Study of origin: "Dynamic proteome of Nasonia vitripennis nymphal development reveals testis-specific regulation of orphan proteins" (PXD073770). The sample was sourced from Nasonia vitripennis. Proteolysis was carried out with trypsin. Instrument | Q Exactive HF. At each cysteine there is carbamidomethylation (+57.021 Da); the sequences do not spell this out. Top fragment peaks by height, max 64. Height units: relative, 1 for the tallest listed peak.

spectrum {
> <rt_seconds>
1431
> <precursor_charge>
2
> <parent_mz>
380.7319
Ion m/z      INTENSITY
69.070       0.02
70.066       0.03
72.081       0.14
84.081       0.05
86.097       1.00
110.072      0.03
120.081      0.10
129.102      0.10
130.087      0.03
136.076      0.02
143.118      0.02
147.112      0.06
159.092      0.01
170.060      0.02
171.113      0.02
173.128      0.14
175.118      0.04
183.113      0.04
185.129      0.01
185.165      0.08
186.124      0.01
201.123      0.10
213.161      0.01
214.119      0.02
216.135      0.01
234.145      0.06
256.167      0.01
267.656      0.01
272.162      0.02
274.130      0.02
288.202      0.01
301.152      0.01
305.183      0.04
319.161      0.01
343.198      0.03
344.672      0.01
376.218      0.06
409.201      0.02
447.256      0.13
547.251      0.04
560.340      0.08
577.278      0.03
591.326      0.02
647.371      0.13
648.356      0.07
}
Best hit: ISIAAASK
Probability correct: 0.99
Molecular formula: C33H61N9O11
Calculated mass: 759.4491 Da
Intensity explained: 72%
Backbone bonds with an ion: 7 of 7
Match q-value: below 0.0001
Neutral mass: 759.449 Da
Order not fixed by the main ion series: none
Peak assignments: K-NH3 immonium at 84.081; L/I immonium at 86.097; y1-H2O at 129.102; y1-NH3 at 130.087; y1 at 147.112; a2 at 173.128; b2-H2O at 183.113; internal IA at 185.129; b2 at 201.123; internal AAA at 214.119; y2-H2O at 216.135; y2 at 234.145; internal IAA at 256.167; y6-NH3^2+ at 272.162; internal AAAS at 301.152; y3 at 305.183; internal SIAA at 343.198; y4 at 376.218; y5 at 447.256; y6 at 560.340; y7 at 647.371